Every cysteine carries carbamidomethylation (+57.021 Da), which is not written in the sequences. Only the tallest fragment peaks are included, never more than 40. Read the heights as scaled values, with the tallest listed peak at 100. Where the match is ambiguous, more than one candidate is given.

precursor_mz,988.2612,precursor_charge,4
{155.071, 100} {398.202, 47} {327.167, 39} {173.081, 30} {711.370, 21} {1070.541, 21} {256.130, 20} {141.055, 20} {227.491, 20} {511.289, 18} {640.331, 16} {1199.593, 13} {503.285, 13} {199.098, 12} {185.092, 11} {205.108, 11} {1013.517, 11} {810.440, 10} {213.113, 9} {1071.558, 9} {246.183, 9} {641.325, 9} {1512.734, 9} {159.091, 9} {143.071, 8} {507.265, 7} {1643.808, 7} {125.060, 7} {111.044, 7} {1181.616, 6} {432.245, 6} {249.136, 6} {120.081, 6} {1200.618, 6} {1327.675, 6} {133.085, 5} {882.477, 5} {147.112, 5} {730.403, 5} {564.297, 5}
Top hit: (ac)-AAAAALEAVAPLGTLWGLVQDFVMGQQEGPADQVAADVK
P(correct): 0.90
PTMs: acetylation on the N-terminus | Theoretical neutral mass: 3948.9932 Da | Matched intensity: 52% | Backbone bonds with an ion: 18 of 38 | Species: Bos taurus | Measured neutral mass: 3949.016 Da | Order not fixed by the main ion series: A1-A2, A10-M24, G25-Q26, P30-D32, Q33-V34, A36-D37
Peak labels: 120.081 -> immonium F | 147.112 -> y1 | 159.091 -> immonium W | 185.092 -> b2 | 246.183 -> y2 | 256.130 -> b3 | 327.167 -> b4 | 398.202 -> b5 | 432.245 -> y4 | 503.285 -> y5 | 507.265 -> y10++ | 511.289 -> b6 | 640.331 -> b7 | 711.370 -> b8 | 730.403 -> y7 | 810.440 -> b9 | 1013.517 -> y10 | 1070.541 -> y11 | 1199.593 -> y12 | 1327.675 -> y13 | 1512.734 -> y15

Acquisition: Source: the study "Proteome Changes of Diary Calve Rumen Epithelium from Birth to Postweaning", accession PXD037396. The sample under study is from Bos taurus. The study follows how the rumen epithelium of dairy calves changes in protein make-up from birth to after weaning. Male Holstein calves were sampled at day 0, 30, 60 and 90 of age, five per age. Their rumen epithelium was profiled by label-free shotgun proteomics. Conditions of this sample: strain: Holstein; material: rumen epithelium. The protein sample was treated with trypsin for digestion. Peptides were fragmented with HCD and the spectra were recorded on Q Exactive HF.